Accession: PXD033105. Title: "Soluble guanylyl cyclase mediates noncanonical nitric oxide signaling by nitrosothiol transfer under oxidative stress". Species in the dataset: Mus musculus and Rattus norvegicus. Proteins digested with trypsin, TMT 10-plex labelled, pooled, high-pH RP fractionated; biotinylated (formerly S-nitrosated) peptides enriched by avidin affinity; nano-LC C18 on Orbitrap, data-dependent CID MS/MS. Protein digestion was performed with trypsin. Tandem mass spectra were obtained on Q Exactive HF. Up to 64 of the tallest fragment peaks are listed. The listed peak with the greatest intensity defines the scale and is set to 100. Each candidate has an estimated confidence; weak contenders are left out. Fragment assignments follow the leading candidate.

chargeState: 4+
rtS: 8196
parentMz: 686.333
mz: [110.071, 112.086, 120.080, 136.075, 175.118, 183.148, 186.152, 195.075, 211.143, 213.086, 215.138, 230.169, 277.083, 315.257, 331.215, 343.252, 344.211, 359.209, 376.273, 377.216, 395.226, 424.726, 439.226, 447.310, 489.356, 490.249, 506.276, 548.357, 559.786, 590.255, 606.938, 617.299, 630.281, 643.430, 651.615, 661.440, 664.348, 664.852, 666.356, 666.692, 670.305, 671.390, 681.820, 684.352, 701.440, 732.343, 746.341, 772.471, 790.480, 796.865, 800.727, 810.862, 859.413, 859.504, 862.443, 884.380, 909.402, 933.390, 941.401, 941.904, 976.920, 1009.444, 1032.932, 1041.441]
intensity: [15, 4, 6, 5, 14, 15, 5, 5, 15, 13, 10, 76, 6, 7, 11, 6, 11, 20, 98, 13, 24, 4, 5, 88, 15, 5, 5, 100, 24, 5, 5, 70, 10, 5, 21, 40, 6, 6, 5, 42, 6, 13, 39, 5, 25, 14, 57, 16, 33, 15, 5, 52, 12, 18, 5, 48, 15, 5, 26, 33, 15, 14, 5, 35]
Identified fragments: 376.273: y1 | 447.310: y2 | 548.357: y3 | 661.440: y4 | 790.480: y5 | 359.209: b1 | 490.249: b2 | 559.786: b7(2+) | 617.299: b8(2+) | 681.820: b9(2+) | 746.341: b10(2+) | 810.862: b11(2+) | 884.380: b12(2+) | 941.401: b13(2+) | 976.920: b14(2+) | 1041.441: b15(2+) | 643.430: y4-18 | 772.471: y5-18 | 859.413: b5-17 | 1032.932: b15-17(2+) | 331.215: a1 | 215.138: internal LT | 277.083: internal EM(ox) | 112.086: imm(R-17) | 230.169: whole tag | 941.904: b13(2+) isotope
Best hit: (tmt)-EMTERLEDEEEM(ox)NAELTAK(tmt), probability 0.99
Modified residues: a TMT 6/10/11-plex tag on the N-terminus, oxidation on M12 and a TMT 6/10/11-plex tag on K19 | Monoisotopic mass: 2741.3141 Da | Explained intensity: 69% | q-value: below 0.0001 | Order not fixed by the main ion series: T3-E7